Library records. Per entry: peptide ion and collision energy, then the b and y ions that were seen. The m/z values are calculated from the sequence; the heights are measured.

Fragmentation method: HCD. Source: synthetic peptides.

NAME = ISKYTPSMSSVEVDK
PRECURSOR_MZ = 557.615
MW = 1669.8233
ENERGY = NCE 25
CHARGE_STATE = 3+
{147.113, 137} (y1), {201.123, 184} (b2), {262.140, 135} (y2),
{295.163, 26} (y5^2+), {338.679, 27} (y6^2+), {345.695, 63} (b6^2+),
{361.208, 127} (y3), {382.195, 145} (y7^2+), {389.211, 160} (b7^2+),
{447.715, 90} (y8^2+), {454.731, 67} (b8^2+), {490.251, 310} (y4),
{492.282, 37} (b4), {498.247, 78} (b9^2+), {539.758, 259} (y10^2+),
{589.319, 375} (y5), {593.329, 400} (b5), {676.351, 509} (y6),
{735.861, 225} (y13^2+), {763.383, 999} (y7), {777.414, 374} (b7),
{779.377, 446} (y14^2+), {894.424, 202} (y8), {908.455, 79} (b8),
{981.456, 112} (y9), {1078.509, 67} (y10), {1179.556, 30} (y11),
{1342.620, 30} (y12)

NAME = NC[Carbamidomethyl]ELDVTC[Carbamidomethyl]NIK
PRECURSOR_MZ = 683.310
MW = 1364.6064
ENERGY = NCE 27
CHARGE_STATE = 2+
{147.113, 99} (y1), {260.197, 48} (y2), {275.081, 999} (b2),
{367.697, 2} (y6^2+), {374.240, 84} (y3), {404.123, 673} (b3),
{481.752, 12} (y8^2+), {517.208, 144} (b4), {534.270, 200} (y4),
{546.274, 4} (y9^2+), {626.289, 189} (y10^2+), {632.234, 131} (b5),
{635.318, 585} (y5), {731.303, 50} (b6), {734.387, 309} (y6),
{832.351, 31} (b7), {849.413, 755} (y7), {962.498, 590} (y8),
{992.381, 5} (b8), {1091.540, 565} (y9), {1106.424, 7} (b9),
{1219.508, 12} (b10), {1251.571, 8} (y10)

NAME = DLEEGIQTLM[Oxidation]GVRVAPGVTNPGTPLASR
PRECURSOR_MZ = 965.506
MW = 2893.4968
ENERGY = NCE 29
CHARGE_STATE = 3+
{175.119, 83} (y1), {229.118, 652} (b2), {262.151, 36} (y2),
{272.166, 49} (y5^2+), {333.188, 39} (y3), {358.161, 435} (b3),
{399.727, 185} (y8^2+), {456.749, 28} (y9^2+), {487.203, 138} (b4),
{543.325, 328} (y5), {544.225, 522} (b5), {633.844, 497} (y13^2+),
{644.373, 66} (y6), {657.309, 264} (b6), {669.362, 49} (y14^2+),
{701.394, 137} (y7), {729.867, 34} (b13^2+), {779.401, 35} (b14^2+),
{785.368, 73} (b7), {796.947, 535} (y16^2+), {798.447, 999} (y8),
{814.919, 29} (b15^2+), {846.481, 68} (y17^2+), {874.992, 451} (y18^2+),
{886.415, 79} (b8), {912.490, 264} (y9), {941.491, 37} (b18^2+),
{948.510, 362} (y19^2+), {999.499, 29} (b9), {1005.052, 258} (y20^2+),
{1013.537, 359} (y10), {1055.576, 525} (y21^2+), {1112.606, 60} (y11),
{1119.605, 872} (y22^2+), {1146.535, 32} (b10), {1169.627, 106} (y12),
{1176.147, 137} (y23^2+), {1204.658, 464} (y24^2+), {1266.680, 853} (y13),
{1269.179, 312} (y25^2+), {1333.700, 132} (y26^2+), {1337.717, 92} (y14),
{1436.786, 33} (y15), {1458.726, 27} (b13), {1557.794, 49} (b14),
{1628.831, 192} (b15)

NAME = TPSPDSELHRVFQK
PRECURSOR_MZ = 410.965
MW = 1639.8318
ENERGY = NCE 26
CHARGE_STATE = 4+
{147.113, 127} (y1), {199.108, 478} (b2), {286.140, 51} (b3),
{309.856, 128} (y7^3+), {381.880, 243} (y9^3+), {383.193, 112} (b4),
{407.207, 51} (b11^3+), {407.738, 301} (y6^2+), {420.223, 61} (y10^3+),
{452.574, 999} (y11^3+), {464.280, 323} (y7^2+), {481.584, 361} (y12^3+),
{513.935, 303} (y13^3+), {528.801, 145} (y8^2+), {572.317, 326} (y9^2+),
{629.831, 330} (y10^2+), {678.357, 457} (y11^2+), {714.294, 53} (b7),
{721.873, 186} (y12^2+)

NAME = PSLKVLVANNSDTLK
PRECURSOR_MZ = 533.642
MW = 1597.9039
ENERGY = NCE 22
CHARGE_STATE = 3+
{147.113, 218} (y1), {185.092, 227} (b2), {260.197, 28} (y2),
{298.176, 61} (b3), {319.715, 254} (b6^2+), {339.177, 108} (y6^2+),
{361.245, 303} (y3), {369.250, 947} (b7^2+), {396.198, 379} (y7^2+),
{404.768, 677} (b8^2+), {426.271, 112} (b4), {431.717, 546} (y8^2+),
{461.790, 297} (b9^2+), {476.271, 183} (y4), {481.251, 243} (y9^2+),
{518.811, 380} (b10^2+), {525.340, 138} (b5), {537.793, 45} (y10^2+),
{562.327, 95} (b11^2+), {563.304, 649} (y5), {619.841, 277} (b12^2+),
{638.424, 230} (b6), {651.375, 229} (y12^2+), {670.364, 92} (b13^2+),
{677.346, 802} (y6), {707.917, 551} (y13^2+), {726.906, 54} (b14^2+),
{737.492, 411} (b7), {751.433, 999} (y14^2+), {791.389, 898} (y7),
{808.529, 236} (b8), {862.427, 803} (y8), {922.572, 76} (b9),
{961.495, 131} (y9)

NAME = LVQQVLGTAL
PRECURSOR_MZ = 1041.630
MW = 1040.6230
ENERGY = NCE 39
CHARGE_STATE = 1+
{132.102, 16} (y1), {203.139, 41} (y2), {213.160, 589} (b2),
{341.218, 999} (b3), {469.277, 549} (b4), {568.345, 144} (b5)